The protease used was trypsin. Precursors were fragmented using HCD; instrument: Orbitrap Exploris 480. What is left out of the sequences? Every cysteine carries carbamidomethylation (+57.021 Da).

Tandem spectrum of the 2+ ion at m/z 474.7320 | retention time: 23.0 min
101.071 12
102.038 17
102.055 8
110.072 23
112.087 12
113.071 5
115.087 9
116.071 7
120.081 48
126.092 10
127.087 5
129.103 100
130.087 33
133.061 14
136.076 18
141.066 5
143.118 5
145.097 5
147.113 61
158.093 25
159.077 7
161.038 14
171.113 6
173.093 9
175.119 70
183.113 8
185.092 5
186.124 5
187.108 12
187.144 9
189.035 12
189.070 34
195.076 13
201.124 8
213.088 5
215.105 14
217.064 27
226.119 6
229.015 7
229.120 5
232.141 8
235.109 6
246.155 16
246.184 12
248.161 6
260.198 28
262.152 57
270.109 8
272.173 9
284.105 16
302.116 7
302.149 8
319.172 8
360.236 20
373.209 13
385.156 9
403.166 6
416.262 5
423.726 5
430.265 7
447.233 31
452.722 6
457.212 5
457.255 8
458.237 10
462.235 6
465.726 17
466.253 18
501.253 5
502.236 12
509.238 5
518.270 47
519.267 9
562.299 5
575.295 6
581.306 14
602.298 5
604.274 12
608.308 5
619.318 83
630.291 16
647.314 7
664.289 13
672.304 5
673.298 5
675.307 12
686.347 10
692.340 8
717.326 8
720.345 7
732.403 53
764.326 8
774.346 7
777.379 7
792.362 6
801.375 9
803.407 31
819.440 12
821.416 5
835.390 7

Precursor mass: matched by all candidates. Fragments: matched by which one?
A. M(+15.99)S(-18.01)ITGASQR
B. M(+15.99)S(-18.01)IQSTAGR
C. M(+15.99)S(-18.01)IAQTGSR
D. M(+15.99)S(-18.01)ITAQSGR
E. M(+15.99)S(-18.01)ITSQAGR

Option D. Counting the matched b and y ions gives 6 for A, 7 for B, 8 for C, 12 for D and 8 for E.

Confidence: 90%
Identified fragments:
- 101.071: imm Q
- 112.087: imm R-NH3
- 158.093: y1-NH3
- 175.119: y1
- 189.070: a2
- 217.064: b2
- 232.141: y2
- 319.172: y3
- 447.233: y4
- 465.726: precursor-H2O^2+
- 502.236: b5
- 518.270: y5
- 602.298: y6-NH3
- 619.318: y6
- 630.291: b6
- 717.326: b7
- 732.403: y7
- 774.346: b8